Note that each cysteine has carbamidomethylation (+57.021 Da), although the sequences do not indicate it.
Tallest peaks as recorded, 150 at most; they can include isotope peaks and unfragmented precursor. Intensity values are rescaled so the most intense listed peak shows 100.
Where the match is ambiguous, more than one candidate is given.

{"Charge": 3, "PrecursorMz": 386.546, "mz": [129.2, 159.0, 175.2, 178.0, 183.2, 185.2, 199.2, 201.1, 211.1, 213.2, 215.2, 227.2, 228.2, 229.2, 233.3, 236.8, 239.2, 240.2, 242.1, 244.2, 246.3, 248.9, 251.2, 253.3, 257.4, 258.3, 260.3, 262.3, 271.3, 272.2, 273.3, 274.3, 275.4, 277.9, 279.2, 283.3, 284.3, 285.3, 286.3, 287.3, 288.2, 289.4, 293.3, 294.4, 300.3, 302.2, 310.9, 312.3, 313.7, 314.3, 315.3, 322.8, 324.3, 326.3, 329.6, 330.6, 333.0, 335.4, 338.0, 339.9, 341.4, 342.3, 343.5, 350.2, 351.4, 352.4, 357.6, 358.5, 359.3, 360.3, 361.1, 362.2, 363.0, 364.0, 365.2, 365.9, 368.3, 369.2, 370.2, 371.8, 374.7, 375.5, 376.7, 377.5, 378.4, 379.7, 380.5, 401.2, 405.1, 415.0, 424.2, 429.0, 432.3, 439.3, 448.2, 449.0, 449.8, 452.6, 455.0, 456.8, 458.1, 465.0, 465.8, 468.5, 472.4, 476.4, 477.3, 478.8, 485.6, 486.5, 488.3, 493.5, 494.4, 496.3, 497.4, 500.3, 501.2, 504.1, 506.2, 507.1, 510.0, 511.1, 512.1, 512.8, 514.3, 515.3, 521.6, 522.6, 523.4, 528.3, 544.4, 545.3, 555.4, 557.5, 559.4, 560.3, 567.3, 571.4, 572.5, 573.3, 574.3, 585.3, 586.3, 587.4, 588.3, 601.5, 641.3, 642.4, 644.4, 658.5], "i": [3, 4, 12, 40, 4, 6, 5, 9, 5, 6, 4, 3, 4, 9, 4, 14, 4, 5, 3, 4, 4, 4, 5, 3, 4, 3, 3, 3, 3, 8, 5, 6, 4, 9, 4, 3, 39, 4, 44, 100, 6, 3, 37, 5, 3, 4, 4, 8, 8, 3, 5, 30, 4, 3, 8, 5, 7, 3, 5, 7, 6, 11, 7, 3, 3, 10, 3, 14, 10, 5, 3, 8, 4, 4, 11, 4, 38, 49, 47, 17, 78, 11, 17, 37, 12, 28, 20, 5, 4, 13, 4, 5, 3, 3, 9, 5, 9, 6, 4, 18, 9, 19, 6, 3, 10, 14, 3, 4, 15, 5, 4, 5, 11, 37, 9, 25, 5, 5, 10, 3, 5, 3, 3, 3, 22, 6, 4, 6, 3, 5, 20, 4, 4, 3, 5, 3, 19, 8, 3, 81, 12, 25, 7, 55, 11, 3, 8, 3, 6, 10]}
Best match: EVTALAPPTMK, probability 99%
Chemical formula: C51H88N12O16S
Theoretical neutral mass: 1156.6162 Da
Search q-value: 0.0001
Residues the ladder does not order: E1-V2, P8-K11
Fragment assignments: 201.1 = a2 or b4 2+; 229.2 = b2; 284.3 = b6-H2O 2+; 287.3 = y5 2+; 293.3 = b6 2+; 322.8 = y6 2+; 401.2 = b4; 415.0 = y8 2+; 476.4 = y4; 477.3 = y4 isotope; 514.3 = b5; 515.3 = b5 isotope; 573.3 = y5; 574.3 = y5 isotope; 585.3 = b6; 586.3 = b6 isotope

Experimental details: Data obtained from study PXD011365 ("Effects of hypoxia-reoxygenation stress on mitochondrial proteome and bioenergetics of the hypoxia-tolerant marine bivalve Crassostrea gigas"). Sample source (organism): Magallana gigas. Proteins were cut into peptides with trypsin. Fragments were measured at unit resolution, so match them within 0.5 m/z.